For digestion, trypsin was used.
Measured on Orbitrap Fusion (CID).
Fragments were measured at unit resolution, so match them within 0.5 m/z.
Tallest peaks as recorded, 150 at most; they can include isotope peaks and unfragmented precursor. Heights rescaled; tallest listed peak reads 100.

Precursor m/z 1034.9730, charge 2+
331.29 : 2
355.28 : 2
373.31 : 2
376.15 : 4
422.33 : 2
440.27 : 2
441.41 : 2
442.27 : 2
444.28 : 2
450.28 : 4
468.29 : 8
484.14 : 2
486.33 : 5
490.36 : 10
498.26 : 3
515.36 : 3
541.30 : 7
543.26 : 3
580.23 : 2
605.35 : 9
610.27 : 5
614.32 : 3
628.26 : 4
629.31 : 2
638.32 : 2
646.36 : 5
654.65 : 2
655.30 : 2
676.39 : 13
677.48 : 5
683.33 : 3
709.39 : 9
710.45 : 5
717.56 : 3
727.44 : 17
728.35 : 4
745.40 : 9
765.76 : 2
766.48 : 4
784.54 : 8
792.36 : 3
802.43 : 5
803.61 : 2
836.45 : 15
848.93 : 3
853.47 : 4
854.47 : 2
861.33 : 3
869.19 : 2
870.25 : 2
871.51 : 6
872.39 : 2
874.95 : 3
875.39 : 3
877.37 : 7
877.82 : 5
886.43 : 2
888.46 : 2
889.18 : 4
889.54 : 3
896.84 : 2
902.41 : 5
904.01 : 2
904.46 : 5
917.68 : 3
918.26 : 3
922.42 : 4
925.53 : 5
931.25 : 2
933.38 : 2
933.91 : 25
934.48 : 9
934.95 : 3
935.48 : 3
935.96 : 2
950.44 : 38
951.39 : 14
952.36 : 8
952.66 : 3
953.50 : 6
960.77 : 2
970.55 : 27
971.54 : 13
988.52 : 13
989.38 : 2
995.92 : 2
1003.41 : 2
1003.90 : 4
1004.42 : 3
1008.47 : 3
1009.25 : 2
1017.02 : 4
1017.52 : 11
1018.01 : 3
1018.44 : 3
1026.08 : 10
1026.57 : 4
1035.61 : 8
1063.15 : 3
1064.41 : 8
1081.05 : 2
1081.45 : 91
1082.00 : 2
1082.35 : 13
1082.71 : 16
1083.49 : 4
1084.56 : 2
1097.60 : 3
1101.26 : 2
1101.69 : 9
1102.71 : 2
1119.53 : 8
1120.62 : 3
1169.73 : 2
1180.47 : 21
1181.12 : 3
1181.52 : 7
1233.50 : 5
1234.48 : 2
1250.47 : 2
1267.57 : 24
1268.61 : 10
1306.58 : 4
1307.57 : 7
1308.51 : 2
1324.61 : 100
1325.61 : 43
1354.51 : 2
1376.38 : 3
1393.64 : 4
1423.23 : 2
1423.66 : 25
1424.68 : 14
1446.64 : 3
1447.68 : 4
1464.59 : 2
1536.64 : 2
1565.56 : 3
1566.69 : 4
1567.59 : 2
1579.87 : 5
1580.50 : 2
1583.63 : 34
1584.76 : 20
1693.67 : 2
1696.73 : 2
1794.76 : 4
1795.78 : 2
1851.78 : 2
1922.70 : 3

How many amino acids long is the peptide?
20 residues.

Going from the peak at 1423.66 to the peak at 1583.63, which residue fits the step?
The peaks are 159.97 apart, matching cysteine (C) with carbamidomethylation with residue mass 160.03.

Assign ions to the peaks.
b4-H2O+ 355.28, y4+ 376.15, b5-H2O+ 468.29, b5+ 486.33, y5+ 490.36, y10++ 541.30, y6+ 605.35, b6-H2O+ 628.26, b6-H2O+ M+1 629.31, b6+ 646.36, y7+ 676.39, y7+ M+1 677.48, b7-H2O+ 727.44, b7-H2O+ M+1 728.35, b7+ 745.40, y15++ 792.36, b8+ 802.43, b8+ M+1 803.61, y8+ 836.45, y16++ 848.93, b9-H2O+ 871.51, b9-H2O+ M+1 872.39, y17++ 877.37, b9+ 889.54, y18++ 933.91, y9+ 950.44, y9+ M+1 951.39, b10-H2O+ 970.55, b10-H2O+ M+1 971.54, b10+ 988.52, b10+ M+1 989.38, precursor-H2O++ 1026.08, y10-NH3+ 1064.41, y10+ 1081.45, b11-H2O+ 1101.69, b11-H2O+ M+1 1102.71, b11+ 1119.53, b11+ M+1 1120.62, y11+ 1180.47, y12+ 1267.57, y12+ M+1 1268.61, y13-H2O+ 1306.58, y13-NH3+ 1307.57, y13-NH3+ M+1 1308.51, y13+ 1324.61, y13+ M+1 1325.61, b13+ 1393.64, y14+ 1423.66, y14+ M+1 1424.68, b14-H2O+ 1446.64, b14-NH3+ 1447.68, y15-NH3+ 1566.69, y15-NH3+ M+1 1567.59, y15+ 1583.63, y15+ M+1 1584.76, b16+ 1693.67, y16+ 1696.73, b17+ 1794.76, b17+ M+1 1795.78

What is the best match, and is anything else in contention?
TTLGLC[+57.0215]VGSVMNC[+57.0215]ADNTGAK
Reliability: 99%

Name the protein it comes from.
60S ribosomal protein L23 (AB1Y20_017528, A0AB34JNN7), residues 16 to 35.

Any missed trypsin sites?
No.

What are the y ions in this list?
y4, y5, y6, y7, y8, y9, y10, y11, y12, y13, y14, y15, y16, y17 and y18.